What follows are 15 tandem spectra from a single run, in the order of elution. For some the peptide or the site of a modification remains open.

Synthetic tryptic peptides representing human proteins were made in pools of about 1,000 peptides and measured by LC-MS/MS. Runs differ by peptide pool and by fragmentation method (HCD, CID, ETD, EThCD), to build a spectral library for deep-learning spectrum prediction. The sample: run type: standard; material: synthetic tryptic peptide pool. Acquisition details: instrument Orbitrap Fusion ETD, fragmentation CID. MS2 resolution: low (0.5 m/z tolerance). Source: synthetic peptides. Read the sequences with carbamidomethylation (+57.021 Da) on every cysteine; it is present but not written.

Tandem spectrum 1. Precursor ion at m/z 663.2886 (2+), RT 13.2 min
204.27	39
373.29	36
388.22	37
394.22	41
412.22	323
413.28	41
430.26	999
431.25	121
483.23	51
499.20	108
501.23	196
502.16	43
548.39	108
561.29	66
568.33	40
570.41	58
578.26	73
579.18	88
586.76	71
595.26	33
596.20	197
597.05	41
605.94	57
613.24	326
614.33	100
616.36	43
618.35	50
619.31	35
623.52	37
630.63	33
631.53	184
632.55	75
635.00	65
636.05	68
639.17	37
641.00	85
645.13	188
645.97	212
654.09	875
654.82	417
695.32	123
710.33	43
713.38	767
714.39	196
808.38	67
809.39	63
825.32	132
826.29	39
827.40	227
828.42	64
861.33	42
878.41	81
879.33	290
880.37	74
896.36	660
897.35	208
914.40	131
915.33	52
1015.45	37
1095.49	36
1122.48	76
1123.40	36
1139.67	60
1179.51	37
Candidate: no peptide assigned

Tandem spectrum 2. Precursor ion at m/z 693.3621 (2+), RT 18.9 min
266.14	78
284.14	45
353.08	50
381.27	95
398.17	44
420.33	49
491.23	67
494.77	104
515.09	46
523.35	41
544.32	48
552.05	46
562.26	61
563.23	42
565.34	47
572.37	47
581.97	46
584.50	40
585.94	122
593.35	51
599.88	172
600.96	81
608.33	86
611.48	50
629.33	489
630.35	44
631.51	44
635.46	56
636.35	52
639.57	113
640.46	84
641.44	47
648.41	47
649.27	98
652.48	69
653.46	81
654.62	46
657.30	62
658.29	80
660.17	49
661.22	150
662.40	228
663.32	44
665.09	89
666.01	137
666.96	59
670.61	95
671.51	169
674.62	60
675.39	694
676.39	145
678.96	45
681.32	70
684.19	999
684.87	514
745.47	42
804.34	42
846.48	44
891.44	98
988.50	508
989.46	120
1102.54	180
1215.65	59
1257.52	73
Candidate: (+42.01)-KLNPSQNAAGTSR (good)
Theoretical neutral mass: 1384.7059 Da | Mass error: +2.7 ppm | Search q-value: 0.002
Marked peaks: 266.14 (b2-H2O), 284.14 (b2), 381.27 (b3-NH3), 398.17 (b3), 420.33 (y4), 491.23 (y5), 494.77 (y10^2+), 544.32 (y6-H2O), 562.26 (y6), 565.34 (b5-NH3), 608.33 (y12^2+), 658.29 (y7-H2O), 684.19 (precursor-H2O^2+), 804.34 (y8), 891.44 (y9), 988.50 (y10), 989.46 (y10 iso1), 1102.54 (y11), 1215.65 (y12)

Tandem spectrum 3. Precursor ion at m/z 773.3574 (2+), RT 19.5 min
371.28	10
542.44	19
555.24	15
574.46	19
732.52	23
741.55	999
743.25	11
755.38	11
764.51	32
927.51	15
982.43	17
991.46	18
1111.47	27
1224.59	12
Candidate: ET(-18.01)GERPSNEEIM(+15.99)R (speculative) or ETGE(-18.01)RPSNEEIM(+15.99)R (speculative) or E(-18.01)TGERPSNEEIM(+15.99)R (speculative)
Positional isomers that this scan does not fully resolve.
Marked peaks, taking the likeliest candidate: 555.24 (b5), 764.51 (precursor-H2O^2+), 982.43 (b9), 1111.47 (b10), 1224.59 (b11)

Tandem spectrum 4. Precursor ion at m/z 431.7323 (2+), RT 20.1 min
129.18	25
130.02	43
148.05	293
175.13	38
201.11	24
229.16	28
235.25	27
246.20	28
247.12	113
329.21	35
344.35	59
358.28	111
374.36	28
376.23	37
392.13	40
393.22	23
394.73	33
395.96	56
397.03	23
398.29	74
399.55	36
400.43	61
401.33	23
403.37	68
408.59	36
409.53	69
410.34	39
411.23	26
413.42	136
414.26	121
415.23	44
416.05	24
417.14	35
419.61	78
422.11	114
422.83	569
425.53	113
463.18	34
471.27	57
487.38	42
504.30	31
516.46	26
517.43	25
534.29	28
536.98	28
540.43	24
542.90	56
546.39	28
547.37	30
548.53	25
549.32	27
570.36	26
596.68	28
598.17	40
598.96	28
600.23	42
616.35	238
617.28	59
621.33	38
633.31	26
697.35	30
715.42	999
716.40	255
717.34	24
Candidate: KLSASEVE (firm)
Theoretical neutral mass: 861.4444 Da | Mass error: +6.6 ppm | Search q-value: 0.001
Marked peaks: 148.05 (y1), 229.16 (y2-H2O), 247.12 (y2), 329.21 (b3), 358.28 (b7^2+ or y3-H2O), 376.23 (y3), 422.83 (precursor-H2O^2+), 463.18 (y4), 487.38 (b5), 534.29 (y5), 616.35 (b6), 617.28 (b6 iso1), 621.33 (y6), 715.42 (b7)

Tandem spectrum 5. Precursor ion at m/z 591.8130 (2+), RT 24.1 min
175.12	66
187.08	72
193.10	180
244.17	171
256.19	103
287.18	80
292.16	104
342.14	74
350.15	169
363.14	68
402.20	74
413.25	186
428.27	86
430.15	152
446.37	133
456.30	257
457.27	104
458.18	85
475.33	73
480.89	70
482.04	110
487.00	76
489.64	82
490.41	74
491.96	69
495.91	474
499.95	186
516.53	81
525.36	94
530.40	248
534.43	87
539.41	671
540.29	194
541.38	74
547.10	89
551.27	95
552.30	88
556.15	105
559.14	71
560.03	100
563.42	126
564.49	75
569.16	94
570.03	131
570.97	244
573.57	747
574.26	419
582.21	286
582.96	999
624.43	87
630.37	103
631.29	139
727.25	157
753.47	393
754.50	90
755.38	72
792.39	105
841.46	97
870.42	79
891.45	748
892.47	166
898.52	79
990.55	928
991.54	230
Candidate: LAQDGAHVVVSS (firm)
Theoretical neutral mass: 1181.6041 Da | Mass error: +6.2 ppm | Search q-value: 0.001
Marked peaks: 175.12 (y2-H2O), 193.10 (y2), 292.16 (y3), 428.27 (b4), 495.91 (b10^2+), 499.95 (y10^2+), 556.15 (b6), 582.96 (precursor-H2O^2+), 792.39 (b8), 870.42 (y9), 891.45 (b9), 892.47 (b9 iso1), 990.55 (b10), 991.54 (b10 iso1)

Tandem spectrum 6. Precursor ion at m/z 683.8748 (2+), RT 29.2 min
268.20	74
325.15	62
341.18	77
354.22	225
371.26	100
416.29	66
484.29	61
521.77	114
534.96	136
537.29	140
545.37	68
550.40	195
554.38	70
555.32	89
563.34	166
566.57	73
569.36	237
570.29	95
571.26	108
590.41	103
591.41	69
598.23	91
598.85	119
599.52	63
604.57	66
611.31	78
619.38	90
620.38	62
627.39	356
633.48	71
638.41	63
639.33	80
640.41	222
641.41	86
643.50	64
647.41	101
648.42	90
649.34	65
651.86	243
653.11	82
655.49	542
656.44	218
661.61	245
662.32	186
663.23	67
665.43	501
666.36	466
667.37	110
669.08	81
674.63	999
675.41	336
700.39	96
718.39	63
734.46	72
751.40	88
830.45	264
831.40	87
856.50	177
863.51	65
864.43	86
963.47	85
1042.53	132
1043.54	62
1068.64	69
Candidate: not identified

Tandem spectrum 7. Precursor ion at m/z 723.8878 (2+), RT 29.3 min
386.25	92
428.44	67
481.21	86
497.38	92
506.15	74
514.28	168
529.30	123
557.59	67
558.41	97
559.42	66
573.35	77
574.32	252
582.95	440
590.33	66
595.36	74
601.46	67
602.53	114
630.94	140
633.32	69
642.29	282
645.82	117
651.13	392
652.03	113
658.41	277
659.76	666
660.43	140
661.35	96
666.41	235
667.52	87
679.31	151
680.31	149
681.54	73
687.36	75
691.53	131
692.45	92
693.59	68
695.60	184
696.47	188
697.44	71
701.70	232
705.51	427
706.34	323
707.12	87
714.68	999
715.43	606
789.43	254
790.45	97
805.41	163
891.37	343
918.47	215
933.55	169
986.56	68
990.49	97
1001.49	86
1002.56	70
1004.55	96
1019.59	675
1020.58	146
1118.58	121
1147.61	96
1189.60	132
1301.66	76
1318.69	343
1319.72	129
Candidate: no peptide assigned

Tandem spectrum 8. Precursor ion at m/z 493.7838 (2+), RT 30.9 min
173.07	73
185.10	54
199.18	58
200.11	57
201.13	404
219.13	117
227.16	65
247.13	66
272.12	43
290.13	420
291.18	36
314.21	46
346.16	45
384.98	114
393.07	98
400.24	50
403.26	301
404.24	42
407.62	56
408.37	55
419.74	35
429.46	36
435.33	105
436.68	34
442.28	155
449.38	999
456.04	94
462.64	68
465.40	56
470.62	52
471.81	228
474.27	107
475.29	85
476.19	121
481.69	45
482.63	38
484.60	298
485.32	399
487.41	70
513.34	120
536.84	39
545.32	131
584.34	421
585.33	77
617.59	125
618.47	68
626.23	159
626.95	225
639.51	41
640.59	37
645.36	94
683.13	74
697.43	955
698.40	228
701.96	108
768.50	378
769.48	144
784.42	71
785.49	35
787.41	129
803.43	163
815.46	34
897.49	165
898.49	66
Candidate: AKLEAAIAEA (firm)
Theoretical neutral mass: 985.5444 Da | Mass error: +8.7 ppm | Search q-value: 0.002
Marked peaks: 200.11 (b2), 201.13 (y2-H2O), 219.13 (y2), 272.12 (y3-H2O), 290.13 (y3), 384.98 (b8^2+), 403.26 (y4), 404.24 (y4 iso1), 442.28 (b4), 449.38 (b9^2+ or y9-H2O^2+), 474.27 (y5), 484.60 (precursor-H2O^2+), 513.34 (b5), 545.32 (y6), 584.34 (b6), 585.33 (b6 iso1), 697.43 (b7), 698.40 (b7 iso1), 768.50 (b8), 769.48 (b8 iso1), 787.41 (y8), 897.49 (b9)

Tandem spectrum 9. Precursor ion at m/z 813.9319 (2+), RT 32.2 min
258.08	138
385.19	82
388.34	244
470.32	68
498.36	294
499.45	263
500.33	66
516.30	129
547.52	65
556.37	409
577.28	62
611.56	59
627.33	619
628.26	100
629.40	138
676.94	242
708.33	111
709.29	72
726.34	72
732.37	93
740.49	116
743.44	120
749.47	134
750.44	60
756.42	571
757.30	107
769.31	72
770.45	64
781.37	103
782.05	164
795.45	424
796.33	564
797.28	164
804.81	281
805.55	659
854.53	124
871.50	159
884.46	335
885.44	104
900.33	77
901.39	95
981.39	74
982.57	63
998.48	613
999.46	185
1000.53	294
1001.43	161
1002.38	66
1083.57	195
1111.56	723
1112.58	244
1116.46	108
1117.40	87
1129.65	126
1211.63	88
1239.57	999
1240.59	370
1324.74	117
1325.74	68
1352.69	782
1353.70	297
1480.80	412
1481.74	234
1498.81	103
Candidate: (+42.01)-GRELEEQNLQLQK (good)
Theoretical neutral mass: 1625.8373 Da | Mass error: +7.3 ppm | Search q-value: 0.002
Marked peaks: 258.08 (y2-NH3), 385.19 (b3), 388.34 (y3), 470.32 (a4), 498.36 (b4 or y4-H2O), 516.30 (y4), 556.37 (b9^2+ or y9-H2O^2+), 627.33 (b5), 628.26 (b5 iso1), 629.40 (y5), 676.94 (b11^2+), 726.34 (y6-NH3), 743.44 (y6), 756.42 (b6), 757.30 (b6 iso1), 804.81 (precursor-H2O^2+), 854.53 (y7-NH3), 871.50 (y7), 884.46 (b7), 885.44 (b7 iso1), 981.39 (b8-NH3), 998.48 (b8), 999.46 (b8 iso1), 1000.53 (y8), 1001.43 (y8 iso1), 1083.57 (a9), 1111.56 (b9), 1129.65 (y9), 1211.63 (a10), 1239.57 (b10), 1240.59 (b10 iso1), 1324.74 (a11), 1352.69 (b11), 1480.80 (b12), 1481.74 (b12 iso1)

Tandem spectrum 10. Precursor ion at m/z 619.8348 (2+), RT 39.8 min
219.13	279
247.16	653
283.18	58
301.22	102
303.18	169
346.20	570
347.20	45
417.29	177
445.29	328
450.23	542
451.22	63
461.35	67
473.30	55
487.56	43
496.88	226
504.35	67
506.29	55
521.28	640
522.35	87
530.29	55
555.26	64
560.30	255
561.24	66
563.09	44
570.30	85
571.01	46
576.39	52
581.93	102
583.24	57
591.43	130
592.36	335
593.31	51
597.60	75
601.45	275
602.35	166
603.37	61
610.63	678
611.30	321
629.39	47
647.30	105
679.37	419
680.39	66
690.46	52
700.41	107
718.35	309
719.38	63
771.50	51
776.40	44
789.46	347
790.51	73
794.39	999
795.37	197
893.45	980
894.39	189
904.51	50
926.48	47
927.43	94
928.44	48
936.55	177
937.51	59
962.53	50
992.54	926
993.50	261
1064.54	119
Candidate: VFVVDSAAFQR (firm)
Theoretical neutral mass: 1237.6455 Da | Mass error: +7.7 ppm | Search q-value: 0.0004
Marked peaks: 219.13 (a2), 247.16 (b2), 303.18 (y2), 346.20 (b3), 417.29 (a4), 445.29 (b4), 450.23 (y3), 451.22 (y3 iso1), 496.88 (y9^2+), 504.35 (y4-NH3), 521.28 (y4), 522.35 (y4 iso1), 560.30 (b5), 561.24 (b5 iso1), 570.30 (y10^2+), 592.36 (y5), 593.31 (y5 iso1), 610.63 (precursor-H2O^2+), 629.39 (b6-H2O), 647.30 (b6), 679.37 (y6), 680.39 (y6 iso1), 690.46 (a7), 700.41 (b7-H2O), 718.35 (b7), 719.38 (b7 iso1), 771.50 (b8-H2O), 776.40 (y7-H2O), 789.46 (b8), 790.51 (b8 iso1), 794.39 (y7), 795.37 (y7 iso1), 893.45 (y8), 894.39 (y8 iso1), 936.55 (b9), 937.51 (b9 iso1), 992.54 (y9), 993.50 (y9 iso1), 1064.54 (b10)

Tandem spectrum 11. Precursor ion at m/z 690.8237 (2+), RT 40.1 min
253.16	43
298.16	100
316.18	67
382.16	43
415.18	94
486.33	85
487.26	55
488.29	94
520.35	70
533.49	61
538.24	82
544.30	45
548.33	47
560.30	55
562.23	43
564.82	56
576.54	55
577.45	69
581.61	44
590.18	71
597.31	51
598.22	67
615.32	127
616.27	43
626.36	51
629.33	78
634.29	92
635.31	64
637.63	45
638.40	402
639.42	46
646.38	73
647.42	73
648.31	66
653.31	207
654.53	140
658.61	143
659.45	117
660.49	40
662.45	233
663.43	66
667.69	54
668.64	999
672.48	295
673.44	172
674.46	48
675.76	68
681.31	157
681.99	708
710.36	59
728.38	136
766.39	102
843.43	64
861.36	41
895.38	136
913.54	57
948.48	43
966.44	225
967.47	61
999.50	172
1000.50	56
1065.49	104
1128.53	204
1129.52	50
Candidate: DSIVAELDREM(+15.99)S (firm)
Theoretical neutral mass: 1379.6239 Da | Mass error: +6.5 ppm | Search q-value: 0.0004
Marked peaks: 253.16 (y2), 298.16 (b3-H2O), 316.18 (b3), 382.16 (y3), 415.18 (b4), 486.33 (b5), 538.24 (y4), 597.31 (b6-H2O), 615.32 (b6), 616.27 (b6 iso1), 638.40 (b11^2+), 653.31 (y5), 681.99 (precursor-H2O^2+), 710.36 (b7-H2O), 728.38 (b7), 766.39 (y6), 843.43 (b8), 895.38 (y7), 948.48 (y8-H2O), 966.44 (y8), 967.47 (y8 iso1), 999.50 (b9), 1000.50 (b9 iso1), 1065.49 (y9), 1128.53 (b10), 1129.52 (b10 iso1)

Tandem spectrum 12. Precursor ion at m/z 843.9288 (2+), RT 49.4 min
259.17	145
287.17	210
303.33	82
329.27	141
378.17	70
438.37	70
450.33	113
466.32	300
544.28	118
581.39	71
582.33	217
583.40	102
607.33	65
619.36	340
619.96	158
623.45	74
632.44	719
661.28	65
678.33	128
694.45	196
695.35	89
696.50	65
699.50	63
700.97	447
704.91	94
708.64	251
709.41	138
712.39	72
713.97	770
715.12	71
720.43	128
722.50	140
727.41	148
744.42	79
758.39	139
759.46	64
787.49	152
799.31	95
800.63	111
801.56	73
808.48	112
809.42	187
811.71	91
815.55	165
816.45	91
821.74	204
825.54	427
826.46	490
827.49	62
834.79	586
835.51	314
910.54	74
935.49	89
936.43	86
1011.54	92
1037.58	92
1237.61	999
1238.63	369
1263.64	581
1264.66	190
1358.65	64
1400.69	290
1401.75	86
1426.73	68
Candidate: (+26.02)-IFYPETTDIYDRK (speculative)
Marked peaks: 259.17 (a2), 287.17 (b2), 303.33 (y2), 450.33 (b3), 581.39 (y4), 619.36 (y10^2+), 694.45 (y5), 695.35 (y5 iso1), 700.97 (y11^2+), 809.42 (y6), 834.79 (precursor-H2O^2+), 910.54 (y7), 1011.54 (y8), 1237.61 (y10), 1238.63 (y10 iso1), 1400.69 (y11), 1401.75 (y11 iso1)

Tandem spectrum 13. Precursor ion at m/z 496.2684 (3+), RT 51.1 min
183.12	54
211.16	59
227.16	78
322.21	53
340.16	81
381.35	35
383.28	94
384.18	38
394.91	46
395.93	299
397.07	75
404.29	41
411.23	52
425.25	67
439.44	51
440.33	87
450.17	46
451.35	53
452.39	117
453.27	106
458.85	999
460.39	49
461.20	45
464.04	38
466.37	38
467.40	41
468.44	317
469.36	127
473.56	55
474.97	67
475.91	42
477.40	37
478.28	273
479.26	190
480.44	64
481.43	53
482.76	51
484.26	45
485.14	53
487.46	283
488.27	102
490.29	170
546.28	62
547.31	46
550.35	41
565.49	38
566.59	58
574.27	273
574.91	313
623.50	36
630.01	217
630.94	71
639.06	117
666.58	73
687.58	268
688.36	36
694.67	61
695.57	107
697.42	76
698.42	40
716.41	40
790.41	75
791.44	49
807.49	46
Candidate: LPEPLFPFSHFR (firm)
Theoretical neutral mass: 1485.7769 Da | Mass error: +4.4 ppm | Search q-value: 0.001
Marked peaks: 183.12 (a2), 211.16 (b2), 340.16 (b3), 383.28 (y9^3+), 395.93 (y6^2+), 458.85 (y11^3+), 490.29 (precursor-H2O^3+), 546.28 (y4), 550.35 (b5), 574.27 (y9^2+ or b10-H2O^2+), 630.01 (y10-H2O^2+), 639.06 (y10^2+), 687.58 (y11^2+), 697.42 (b6), 698.42 (b6 iso1), 790.41 (y6), 791.44 (y6 iso1)

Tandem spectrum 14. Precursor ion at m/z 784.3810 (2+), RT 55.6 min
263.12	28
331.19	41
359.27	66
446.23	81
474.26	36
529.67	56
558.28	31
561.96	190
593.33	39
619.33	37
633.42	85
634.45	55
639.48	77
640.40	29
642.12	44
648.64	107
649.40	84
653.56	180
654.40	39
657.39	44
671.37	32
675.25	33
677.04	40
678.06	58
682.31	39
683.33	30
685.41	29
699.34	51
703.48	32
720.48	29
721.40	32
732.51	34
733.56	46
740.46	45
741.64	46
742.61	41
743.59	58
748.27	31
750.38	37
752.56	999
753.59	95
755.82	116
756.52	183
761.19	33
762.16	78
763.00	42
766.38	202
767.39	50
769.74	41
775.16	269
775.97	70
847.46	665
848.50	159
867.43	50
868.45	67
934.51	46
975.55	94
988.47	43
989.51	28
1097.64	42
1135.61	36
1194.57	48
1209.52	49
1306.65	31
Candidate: unidentified

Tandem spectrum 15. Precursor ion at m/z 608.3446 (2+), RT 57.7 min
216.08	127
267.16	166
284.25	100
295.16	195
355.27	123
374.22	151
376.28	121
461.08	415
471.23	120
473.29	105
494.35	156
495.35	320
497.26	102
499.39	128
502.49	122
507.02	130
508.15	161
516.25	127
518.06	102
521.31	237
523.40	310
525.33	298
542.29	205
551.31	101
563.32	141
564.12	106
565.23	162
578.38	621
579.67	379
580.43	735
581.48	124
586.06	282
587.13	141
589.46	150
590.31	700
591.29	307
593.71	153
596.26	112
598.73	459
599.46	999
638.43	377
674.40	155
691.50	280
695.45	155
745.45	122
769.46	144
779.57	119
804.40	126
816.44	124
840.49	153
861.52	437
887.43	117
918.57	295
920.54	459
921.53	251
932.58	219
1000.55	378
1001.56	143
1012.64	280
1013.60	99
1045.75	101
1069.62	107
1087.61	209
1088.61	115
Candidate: DFLAGGIAAAIS(-18.01)K (fair)
Marked peaks: 216.08 (y2), 376.28 (b3), 471.23 (y5), 525.33 (y6-NH3), 542.29 (y6), 599.46 (precursor-H2O^2+), 674.40 (b7), 695.45 (y8-NH3), 745.45 (b8), 769.46 (y9), 816.44 (b9), 840.49 (y10), 887.43 (b10), 1000.55 (b11), 1001.56 (b11 iso1), 1069.62 (b12)